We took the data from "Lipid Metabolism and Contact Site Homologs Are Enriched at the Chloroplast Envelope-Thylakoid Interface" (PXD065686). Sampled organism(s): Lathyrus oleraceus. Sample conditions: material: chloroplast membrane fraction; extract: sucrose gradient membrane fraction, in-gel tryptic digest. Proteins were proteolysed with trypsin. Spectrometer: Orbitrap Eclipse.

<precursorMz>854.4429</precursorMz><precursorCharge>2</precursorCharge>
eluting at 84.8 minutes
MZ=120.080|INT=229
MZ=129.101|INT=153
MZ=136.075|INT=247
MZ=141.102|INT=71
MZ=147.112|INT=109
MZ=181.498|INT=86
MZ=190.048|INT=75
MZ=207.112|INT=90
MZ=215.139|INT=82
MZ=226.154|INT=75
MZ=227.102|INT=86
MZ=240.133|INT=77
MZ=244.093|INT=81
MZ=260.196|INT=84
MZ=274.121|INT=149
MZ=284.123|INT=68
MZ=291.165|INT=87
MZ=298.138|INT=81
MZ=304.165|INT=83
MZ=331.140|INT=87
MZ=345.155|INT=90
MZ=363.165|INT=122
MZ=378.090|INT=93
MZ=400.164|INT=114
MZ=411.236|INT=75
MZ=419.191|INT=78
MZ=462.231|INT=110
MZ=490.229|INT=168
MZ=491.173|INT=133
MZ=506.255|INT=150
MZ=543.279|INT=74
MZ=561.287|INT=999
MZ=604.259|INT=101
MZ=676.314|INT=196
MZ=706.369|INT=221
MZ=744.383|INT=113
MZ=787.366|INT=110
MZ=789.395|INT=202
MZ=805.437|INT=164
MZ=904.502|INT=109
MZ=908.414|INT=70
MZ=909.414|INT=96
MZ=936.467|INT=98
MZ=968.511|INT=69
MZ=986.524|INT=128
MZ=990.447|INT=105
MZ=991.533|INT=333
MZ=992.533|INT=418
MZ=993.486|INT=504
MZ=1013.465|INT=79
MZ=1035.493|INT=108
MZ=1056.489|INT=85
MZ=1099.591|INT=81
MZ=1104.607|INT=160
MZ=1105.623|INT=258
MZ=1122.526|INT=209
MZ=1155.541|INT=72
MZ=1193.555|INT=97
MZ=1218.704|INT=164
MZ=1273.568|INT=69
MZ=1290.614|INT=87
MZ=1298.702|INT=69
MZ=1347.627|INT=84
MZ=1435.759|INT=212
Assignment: LC(cam)GC(cam)LLSVVSLSQGSK 0.99
Elemental formula: C71H126N20O24S2; Theoretical neutral mass: 1706.8695 Da; Intensity explained: 29%; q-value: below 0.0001; Measured neutral mass: 1706.871 Da; Order not shown by the fragments: L1-C2, S10-L11, S12-Q13, G14-S15
Labelled peaks: {"y1-H2O": 129.101, "y1": 147.112, "b2": 274.121, "y3": 291.165, "b3": 331.140, "C(cam)GC(cam) internal": 378.090, "b4": 491.173, "y5": 506.255, "b5": 604.259, "y7": 706.369, "y15-NH3 2+": 789.395, "y8": 805.437, "y9": 904.502, "y10": 991.533, "y10 iso1": 992.533, "y11": 1104.607}
Further peaks fit a co-eluting peptide: ADGFVVQTGDPEGPAEGFIDPSTEK (3+, m/z 855.07): b3 244.093, b5 490.229, y5 561.287, y6 676.314, y8 936.467, b10 990.447, y9 993.486, y10 1122.526, y11 1193.555, b13 1273.568, y12 1290.614, y13 1347.627